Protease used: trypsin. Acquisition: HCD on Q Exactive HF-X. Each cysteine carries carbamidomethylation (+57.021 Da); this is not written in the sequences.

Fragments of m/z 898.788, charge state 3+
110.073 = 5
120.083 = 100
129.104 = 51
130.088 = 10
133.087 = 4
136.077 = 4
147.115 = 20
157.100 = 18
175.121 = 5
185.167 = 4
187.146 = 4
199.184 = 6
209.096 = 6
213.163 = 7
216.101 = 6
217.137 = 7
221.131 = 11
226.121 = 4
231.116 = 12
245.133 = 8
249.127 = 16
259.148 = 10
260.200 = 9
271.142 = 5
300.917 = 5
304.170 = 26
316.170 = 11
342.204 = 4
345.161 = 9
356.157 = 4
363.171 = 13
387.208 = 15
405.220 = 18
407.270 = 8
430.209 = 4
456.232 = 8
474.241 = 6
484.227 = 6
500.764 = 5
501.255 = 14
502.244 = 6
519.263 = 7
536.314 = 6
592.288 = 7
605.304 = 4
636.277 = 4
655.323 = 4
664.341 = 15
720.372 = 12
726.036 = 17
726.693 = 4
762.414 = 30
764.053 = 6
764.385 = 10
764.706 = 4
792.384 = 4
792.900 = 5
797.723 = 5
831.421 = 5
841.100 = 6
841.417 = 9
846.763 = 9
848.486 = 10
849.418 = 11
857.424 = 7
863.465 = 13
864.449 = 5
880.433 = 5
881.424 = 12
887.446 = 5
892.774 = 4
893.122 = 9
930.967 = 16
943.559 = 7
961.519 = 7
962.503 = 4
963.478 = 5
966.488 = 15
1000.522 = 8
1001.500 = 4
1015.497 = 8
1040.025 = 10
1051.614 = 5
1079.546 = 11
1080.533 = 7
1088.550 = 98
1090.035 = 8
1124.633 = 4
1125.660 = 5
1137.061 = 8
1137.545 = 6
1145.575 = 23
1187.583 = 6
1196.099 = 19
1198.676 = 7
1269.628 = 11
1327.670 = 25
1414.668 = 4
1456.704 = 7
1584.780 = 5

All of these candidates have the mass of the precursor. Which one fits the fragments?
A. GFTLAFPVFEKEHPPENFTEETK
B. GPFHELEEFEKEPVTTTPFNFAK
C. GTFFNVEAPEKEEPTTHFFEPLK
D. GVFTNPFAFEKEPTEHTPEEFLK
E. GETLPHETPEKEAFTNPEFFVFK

Candidate D. Matched b and y ions stand at 1 for A, 1 for B, 2 for C, 25 for D and 1 for E.

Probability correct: 99%
Annotated peaks:
ion	m/z
imm H	110.07
imm F	120.08
a2	129.10
y1-NH3	130.09
y1	147.12
b2	157.10
int. TN	216.10
int. PF-CO	217.14
int. FT-CO	221.13
int. FT-H2O	231.12
int. PF	245.13
int. FT	249.13
y2	260.20
b3	304.17
int. PFA	316.17
int. FTN-H2O	345.16
int. FTN	363.17
b4-H2O	387.21
b4	405.22
y3	407.27
y8(2+)	500.76
b5-H2O	501.26
b5-NH3	502.24
b5	519.26
y4	536.31
int. PFAFE	592.29
y11-H2O(2+)	655.32
y11(2+)	664.34
y6	762.41
y13(2+)	792.90
y14(2+)	857.42
y7	863.47
parent-H2O(3+)	892.77
parent-NH3(3+)	893.12
y15(2+)	930.97
b9-H2O	963.48
y16(2+)	966.49
y8	1000.52
b18(2+)	1015.50
y17(2+)	1040.03
y18-H2O(2+)	1079.55
y18(2+)	1088.55
y19-NH3(2+)	1137.06
y19(2+)	1145.58
y20-NH3(2+)	1187.58
y20(2+)	1196.10
y21(2+)	1269.63
y11	1327.67
y12	1456.70